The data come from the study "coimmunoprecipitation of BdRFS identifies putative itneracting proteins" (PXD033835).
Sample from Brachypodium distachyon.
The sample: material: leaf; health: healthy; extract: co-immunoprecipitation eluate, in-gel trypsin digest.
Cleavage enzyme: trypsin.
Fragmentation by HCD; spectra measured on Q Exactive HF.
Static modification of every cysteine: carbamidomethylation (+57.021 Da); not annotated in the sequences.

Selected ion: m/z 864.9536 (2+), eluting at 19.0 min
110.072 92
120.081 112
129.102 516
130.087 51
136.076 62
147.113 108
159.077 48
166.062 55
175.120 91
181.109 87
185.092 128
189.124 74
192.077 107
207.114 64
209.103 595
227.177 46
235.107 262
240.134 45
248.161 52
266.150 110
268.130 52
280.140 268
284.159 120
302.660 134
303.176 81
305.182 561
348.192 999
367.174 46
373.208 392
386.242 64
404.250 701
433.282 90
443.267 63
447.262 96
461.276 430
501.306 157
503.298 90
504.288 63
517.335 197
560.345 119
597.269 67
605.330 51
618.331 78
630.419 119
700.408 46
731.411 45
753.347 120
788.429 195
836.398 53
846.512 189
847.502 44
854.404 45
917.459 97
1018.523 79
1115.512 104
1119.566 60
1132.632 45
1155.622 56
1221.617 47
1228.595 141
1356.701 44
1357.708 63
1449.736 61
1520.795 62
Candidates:
1. AHASTEGVTNFLKPSVA 99%
Mods: none; Matched intensity: 32%; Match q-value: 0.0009; Organism: Brachypodium distachyon; Cleavage: one end was not made by the enzyme
Fragment matches: 209.10: b2 | 373.21: y4 | 280.14: b3 | 501.31: y5 | 1228.60: b12 | 284.16: internal PSV | 753.35: b8 | 120.08: imm(F) | 266.15: internal PSV-H2O | 1115.51: b11 | 110.07: imm(H) | 503.30: internal NFLK | 181.11: a2 | 189.12: y2 | 597.27: b6 | 1357.71: b13+i | 1520.80: y15 | 1449.74: y14 | 836.40: b9-H2O | 367.17: b4 | 1132.63: y11 | 854.40: b9 | 1356.70: b13